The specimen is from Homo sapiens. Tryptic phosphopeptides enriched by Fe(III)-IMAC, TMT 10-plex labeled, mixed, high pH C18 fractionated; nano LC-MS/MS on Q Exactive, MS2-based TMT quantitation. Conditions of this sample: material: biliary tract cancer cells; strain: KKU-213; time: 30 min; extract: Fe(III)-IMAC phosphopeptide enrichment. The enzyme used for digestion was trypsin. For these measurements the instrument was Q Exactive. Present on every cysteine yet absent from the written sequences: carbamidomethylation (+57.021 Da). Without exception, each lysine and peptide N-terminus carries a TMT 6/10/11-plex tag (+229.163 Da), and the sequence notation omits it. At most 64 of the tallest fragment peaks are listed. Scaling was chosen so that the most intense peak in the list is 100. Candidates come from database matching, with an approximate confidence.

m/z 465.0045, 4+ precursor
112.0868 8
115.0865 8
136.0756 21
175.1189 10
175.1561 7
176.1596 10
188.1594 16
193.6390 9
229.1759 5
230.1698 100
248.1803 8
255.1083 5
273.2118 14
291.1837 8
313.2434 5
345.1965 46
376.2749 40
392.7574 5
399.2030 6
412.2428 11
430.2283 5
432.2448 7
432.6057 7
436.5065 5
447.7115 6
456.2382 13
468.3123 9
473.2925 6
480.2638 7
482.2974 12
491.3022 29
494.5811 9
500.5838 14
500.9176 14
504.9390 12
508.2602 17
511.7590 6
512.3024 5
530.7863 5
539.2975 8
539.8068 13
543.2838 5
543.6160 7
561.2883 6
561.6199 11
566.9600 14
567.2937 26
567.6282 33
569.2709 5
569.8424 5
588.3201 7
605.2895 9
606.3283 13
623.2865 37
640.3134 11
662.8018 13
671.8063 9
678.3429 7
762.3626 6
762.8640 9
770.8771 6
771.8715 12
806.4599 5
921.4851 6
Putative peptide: DYDRDKDDK
Probability correct: 0.99
Calculated monoisotopic mass: 1855.9884 Da
Error: +0.2 ppm
Matched intensity: 51%
Bonds covered: 8 of 8
Neutral mass: 1855.989 Da
Peak assignments: 112.0868 R-NH3 immonium | 136.0756 Y immonium | 230.1698 cleaved tag | 345.1965 b1 | 376.2749 y1 | 412.2428 y6³⁺ | 447.7115 b5²⁺ | 456.2382 b7³⁺ | 473.2925 y2-H2O | 480.2638 a2 | 482.2974 y4²⁺ | 491.3022 y2 | 494.5811 b8³⁺ | 504.9390 y8³⁺ | 508.2602 b2 | 539.8068 y5²⁺ | 588.3201 y3-H2O | 606.3283 y3 | 623.2865 b3 | 762.3626 b4-NH3